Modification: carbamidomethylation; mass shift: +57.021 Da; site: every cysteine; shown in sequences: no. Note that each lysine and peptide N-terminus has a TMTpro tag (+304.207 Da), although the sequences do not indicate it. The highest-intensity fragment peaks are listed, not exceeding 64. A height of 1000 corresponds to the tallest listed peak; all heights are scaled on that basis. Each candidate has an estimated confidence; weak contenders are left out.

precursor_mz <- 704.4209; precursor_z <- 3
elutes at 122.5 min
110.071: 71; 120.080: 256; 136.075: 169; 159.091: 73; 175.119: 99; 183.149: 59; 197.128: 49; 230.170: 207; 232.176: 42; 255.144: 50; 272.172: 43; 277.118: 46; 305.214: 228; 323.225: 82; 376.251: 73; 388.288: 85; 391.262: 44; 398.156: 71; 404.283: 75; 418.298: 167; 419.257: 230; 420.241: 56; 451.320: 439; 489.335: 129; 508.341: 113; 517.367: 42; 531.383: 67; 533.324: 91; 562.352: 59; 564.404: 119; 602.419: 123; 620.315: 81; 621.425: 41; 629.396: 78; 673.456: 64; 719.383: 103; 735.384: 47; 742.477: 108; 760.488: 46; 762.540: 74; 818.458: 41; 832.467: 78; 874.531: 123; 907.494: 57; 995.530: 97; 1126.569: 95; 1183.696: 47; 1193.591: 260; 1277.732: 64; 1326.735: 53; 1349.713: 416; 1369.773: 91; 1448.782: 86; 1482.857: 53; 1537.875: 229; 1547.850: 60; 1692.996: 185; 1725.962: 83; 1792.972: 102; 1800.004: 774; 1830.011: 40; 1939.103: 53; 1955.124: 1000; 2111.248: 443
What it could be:
#1 NPILWNVADVVIK plus a sodium ion in place of a proton (+21.982 Da), site not determined (fairly confident, 90%)
Protein match: Dolichyl-diphosphooligosaccharide--protein glycosyltransferase subunit 2 (Rpn2, Q9DBG6) | Position in protein: 492-504 | Protein's organism: Mus musculus
Matched peaks:
159.091 → immonium W
305.214 → intact tag
391.262 → a1
419.257 → b1
451.320 → y1
564.404 → y2
629.396 → b3
742.477 → b4
762.540 → y4
1183.696 → y8
1349.713 → b9
1369.773 → y9
1448.782 → b10
1482.857 → y10
1547.850 → b11
1692.996 → y12
2111.248 → precursor

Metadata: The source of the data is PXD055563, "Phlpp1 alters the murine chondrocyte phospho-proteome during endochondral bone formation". Origin (species): Mus musculus. The sample: material: chondrocytes; extract: total protein (unenriched); fraction: 07. Protease used: trypsin. Analysis was carried out on Orbitrap Fusion Lumos.